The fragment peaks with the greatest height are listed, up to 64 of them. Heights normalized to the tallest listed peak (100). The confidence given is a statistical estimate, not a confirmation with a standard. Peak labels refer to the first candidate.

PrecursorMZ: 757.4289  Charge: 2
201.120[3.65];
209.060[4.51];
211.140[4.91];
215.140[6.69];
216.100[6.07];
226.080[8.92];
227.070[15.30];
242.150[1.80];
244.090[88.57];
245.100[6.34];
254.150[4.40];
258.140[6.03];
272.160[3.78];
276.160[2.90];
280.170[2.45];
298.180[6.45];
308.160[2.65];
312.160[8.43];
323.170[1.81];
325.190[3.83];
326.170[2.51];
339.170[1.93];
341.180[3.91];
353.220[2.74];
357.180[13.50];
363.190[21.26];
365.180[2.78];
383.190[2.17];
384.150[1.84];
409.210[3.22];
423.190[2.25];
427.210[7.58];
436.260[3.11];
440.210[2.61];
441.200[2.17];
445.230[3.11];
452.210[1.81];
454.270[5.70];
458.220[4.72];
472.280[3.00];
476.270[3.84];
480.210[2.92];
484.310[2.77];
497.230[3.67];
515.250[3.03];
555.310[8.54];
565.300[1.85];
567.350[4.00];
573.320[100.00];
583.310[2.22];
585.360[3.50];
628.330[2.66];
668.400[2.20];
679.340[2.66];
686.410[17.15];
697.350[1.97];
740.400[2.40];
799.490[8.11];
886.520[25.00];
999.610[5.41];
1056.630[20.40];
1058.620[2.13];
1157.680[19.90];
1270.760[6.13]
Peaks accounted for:
- 215.14: internal LT
- 216.10: a2
- 226.08: b2-H2O
- 227.07: b2-NH3
- 242.15: internal QL
- 244.09: b2
- 254.15: internal LTG-H2O
- 258.14: y2-H2O
- 272.16: internal LTG
- 276.16: y2
- 339.17: b3-H2O
- 357.18: b3
- 363.19: y3
- 440.21: b4-H2O
- 441.20: b4-NH3
- 458.22: b4
- 476.27: y4
- 497.23: b5-H2O
- 515.25: b5
- 555.31: y5-H2O
- 573.32: y5
- 628.33: b6
- 668.40: y6-H2O
- 686.41: y6
- 697.35: b7-H2O
- 799.49: y7
- 886.52: y8
- 999.61: y9
- 1056.63: y10
- 1157.68: y11
- 1270.76: y12
First choice: DQLTGLSLLPLSEK
Confidence: very strong
Elemental formula: C67H116N16O23; Precursor error: +2.2 ppm; Matched intensity: 78%; Bond coverage: 11 of 13; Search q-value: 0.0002; Observed mass: 1512.843 Da; Specificity: one end was not made by the enzyme; Order not shown by the fragments: D1-Q2, E13-K14

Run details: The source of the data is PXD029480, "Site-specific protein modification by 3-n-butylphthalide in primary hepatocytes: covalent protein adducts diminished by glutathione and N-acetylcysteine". The sample derives from Rattus norvegicus. Protease for the digest: trypsin. The mass spectrometer used for acquisition was Q Exactive HF-X.